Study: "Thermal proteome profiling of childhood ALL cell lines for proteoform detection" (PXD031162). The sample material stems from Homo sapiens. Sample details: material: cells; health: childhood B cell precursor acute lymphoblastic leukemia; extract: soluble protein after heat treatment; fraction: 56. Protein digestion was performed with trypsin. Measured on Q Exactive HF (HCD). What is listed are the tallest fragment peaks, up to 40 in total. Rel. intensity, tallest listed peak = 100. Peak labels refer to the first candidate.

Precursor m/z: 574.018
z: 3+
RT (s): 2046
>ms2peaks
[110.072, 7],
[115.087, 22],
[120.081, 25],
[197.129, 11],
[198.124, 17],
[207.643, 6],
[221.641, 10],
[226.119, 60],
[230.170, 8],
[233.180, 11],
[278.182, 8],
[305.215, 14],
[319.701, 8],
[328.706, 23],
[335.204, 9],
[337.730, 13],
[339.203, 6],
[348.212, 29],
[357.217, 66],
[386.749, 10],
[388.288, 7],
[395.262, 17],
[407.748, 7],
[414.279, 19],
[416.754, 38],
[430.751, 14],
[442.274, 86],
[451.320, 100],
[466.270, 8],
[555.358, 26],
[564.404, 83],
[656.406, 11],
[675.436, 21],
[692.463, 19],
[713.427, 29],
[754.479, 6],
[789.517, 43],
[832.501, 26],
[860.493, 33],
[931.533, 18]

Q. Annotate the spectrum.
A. imm H (110.072) | imm F (120.081) | internal PQ-28 (198.124) | b1^2 (221.641) | internal PQ (226.119) | b2^2 (278.182) | intact tag (305.215) | b3-18^2 (319.701) | b3^2 (328.706) | internal PQI (339.203) | b4-18^2 (348.212) | b4^2 (357.217) | y4-17^2 (386.749) | y4^2 (395.262) | a1 (414.279) | b5^2 (430.751) | b1 (442.274) | y1 (451.320) | b6^2 (466.270) | b2 (555.358) | y2 (564.404) | b3 (656.406) | y3-17 (675.436) | y3 (692.463) | b4 (713.427) | y4 (789.517) | a5 (832.501) | b5 (860.493) | b6 (931.533)

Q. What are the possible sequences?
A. (tmtpro)-HLTGFAPQIK(tmtpro)
Confidence: 0.99